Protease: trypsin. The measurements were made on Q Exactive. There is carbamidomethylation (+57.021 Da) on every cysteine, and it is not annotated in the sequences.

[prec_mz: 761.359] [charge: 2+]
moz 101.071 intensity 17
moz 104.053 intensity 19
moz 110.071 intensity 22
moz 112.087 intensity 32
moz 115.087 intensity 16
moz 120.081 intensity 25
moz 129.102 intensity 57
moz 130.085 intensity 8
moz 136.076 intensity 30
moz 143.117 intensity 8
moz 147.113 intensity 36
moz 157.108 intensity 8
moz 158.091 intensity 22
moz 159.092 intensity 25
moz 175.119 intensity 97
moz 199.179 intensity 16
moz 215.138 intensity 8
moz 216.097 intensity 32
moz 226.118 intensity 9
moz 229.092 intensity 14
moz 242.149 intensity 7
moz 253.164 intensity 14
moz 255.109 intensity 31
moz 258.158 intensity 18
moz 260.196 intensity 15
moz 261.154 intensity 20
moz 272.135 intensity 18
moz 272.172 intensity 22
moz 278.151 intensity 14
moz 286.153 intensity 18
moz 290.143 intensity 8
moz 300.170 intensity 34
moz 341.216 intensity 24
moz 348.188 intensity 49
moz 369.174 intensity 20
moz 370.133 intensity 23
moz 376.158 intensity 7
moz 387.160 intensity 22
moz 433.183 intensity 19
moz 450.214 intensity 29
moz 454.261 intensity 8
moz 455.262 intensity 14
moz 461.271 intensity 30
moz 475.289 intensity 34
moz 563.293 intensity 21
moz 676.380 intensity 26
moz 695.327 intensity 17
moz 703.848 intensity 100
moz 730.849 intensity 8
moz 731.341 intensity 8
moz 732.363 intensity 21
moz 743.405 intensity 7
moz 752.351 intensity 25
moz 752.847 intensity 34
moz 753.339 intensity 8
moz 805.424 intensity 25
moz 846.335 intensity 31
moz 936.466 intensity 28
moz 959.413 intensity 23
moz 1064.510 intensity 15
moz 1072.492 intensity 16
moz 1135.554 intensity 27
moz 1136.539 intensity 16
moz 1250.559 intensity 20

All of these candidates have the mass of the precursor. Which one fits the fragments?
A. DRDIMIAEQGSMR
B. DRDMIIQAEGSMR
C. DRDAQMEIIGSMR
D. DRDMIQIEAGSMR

C, which is DRDAQMEIIGSMR.

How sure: near certain
Peak assignments:
mz,ion
101.071,imm. Q
104.053,imm. M
112.087,imm. R-17
157.108,y1-18
158.091,y1-17
175.119,y1
255.109,b2-17
272.135,b2
370.133,b3-17
376.158,y3-17
387.160,b3
433.183,y4-17
450.214,y4
563.293,y5
676.380,y6
695.327,y12-17(2+)
703.848,y12(2+)
752.351,precursor-18(2+)
752.847,precursor-17(2+)
805.424,y7
846.335,b7
936.466,y8
959.413,b8
1064.510,y9
1072.492,b9
1135.554,y10